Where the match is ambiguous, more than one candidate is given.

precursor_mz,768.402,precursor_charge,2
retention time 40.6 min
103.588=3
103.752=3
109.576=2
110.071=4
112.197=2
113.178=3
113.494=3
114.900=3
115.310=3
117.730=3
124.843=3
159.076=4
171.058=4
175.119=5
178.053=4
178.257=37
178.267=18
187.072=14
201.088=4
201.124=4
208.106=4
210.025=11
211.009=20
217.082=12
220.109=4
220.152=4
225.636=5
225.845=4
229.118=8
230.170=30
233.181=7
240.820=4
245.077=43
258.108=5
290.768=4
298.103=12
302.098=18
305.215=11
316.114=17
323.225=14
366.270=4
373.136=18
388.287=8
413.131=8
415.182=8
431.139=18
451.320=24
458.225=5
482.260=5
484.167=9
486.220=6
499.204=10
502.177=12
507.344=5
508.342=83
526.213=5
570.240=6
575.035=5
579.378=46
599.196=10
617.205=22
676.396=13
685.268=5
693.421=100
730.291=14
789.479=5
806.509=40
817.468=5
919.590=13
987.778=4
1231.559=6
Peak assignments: 451.320 y1 +K[TMTpro]; 508.342 y2 +G; 579.378 y3 +A; 693.421 y4 +N; 806.509 y5 +I; 919.590 y6 +L; 245.077 b2 +DE; 316.114 b3 +A; 431.139 b4 +D; 502.177 b5 +A; 617.205 b6 +D; 730.291 b7 +L; 676.396 y4-NH3; 789.479 y5-NH3; 298.103 b3-H2O; 413.131 b4-H2O; 484.167 b5-H2O; 599.196 b6-H2O; 217.082 a2; 159.076 internal AD-CO; 187.072 internal AD; 201.088 internal EA; 201.124 internal DL-CO; 229.118 internal DL; 258.108 internal ADA; 302.098 internal DAD; 373.136 internal ADAD; 415.182 internal DADL; 305.215 cleaved tag
Top candidate: DEADADLINAGK[TMTpro] [secure, 99%]
Mods: a TMTpro tag on K12; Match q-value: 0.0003; Protein's organism: Mus musculus; Observed mass: 1534.789 Da

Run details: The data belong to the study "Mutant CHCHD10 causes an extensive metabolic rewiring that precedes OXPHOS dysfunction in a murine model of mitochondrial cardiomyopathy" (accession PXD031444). The specimen is from Mus musculus. Recorded for this sample: material: heart. The sample was digested using trypsin. Mass spectrometer Orbitrap Fusion Lumos, fragmentation HCD.